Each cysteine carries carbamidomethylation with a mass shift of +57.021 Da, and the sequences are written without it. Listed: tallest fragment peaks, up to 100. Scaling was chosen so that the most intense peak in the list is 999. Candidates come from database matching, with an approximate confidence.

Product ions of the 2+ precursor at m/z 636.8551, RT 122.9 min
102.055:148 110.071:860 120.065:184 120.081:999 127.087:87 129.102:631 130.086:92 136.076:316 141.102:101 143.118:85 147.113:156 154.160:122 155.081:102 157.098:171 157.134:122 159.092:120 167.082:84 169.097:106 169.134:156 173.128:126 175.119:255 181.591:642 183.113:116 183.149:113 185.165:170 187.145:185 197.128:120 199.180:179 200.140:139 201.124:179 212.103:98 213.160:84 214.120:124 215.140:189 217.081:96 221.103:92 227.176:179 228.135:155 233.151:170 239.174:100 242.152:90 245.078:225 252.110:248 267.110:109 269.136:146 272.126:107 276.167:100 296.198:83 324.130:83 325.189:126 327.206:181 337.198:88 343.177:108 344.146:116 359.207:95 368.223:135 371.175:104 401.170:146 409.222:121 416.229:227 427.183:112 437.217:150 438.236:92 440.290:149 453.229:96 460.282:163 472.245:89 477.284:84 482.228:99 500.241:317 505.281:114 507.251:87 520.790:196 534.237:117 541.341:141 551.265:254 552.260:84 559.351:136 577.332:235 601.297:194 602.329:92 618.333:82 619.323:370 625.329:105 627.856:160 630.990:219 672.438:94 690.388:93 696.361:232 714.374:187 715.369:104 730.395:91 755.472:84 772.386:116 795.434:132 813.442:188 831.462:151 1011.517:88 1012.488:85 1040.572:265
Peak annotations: {"120.065": "y1 +T", "233.151": "y2 +L", "460.282": "y4 +NI", "559.351": "y5 +V", "672.438": "y6 +I", "157.098": "b2 +GV", "272.126": "b3 +D", "401.170": "b4 +E", "500.241": "b5 +V", "601.297": "b6 +T", "714.374": "b7 +I", "813.442": "b8 +V", "1040.572": "b10 +NI", "102.055": "y1-H2O", "215.140": "y2-H2O", "541.341": "y5-H2O", "755.472": "y7-H2O", "482.228": "b5-H2O", "696.361": "b7-H2O", "795.434": "b8-H2O", "129.102": "a2", "472.245": "a5", "627.856": "parent-H2O 2+", "327.206": "int IVN", "344.146": "int VDE", "440.290": "int IVNI"}
Assignment: GVDEVTIVNILT
Reliability: high
Runners-up: none in contention
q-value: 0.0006; From protein: Annexin A2 (ANXA2, P07355); Position in protein: 50-61; Observed mass: 1271.696 Da; Cleavage: one end was not made by the enzyme; Residues the ladder does not order: G1-V2, N9-I10

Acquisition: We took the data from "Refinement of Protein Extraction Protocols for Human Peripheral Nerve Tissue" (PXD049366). This sample is of Homo sapiens origin. Recorded for this sample: material: sural nerve tissue, fresh frozen; extract: RIPA buffer then 8 M urea, Bullet Blender; dose: 4700 µg tissue. Proteins were subjected to digestion with trypsin. Acquisition: HCD on Orbitrap Eclipse.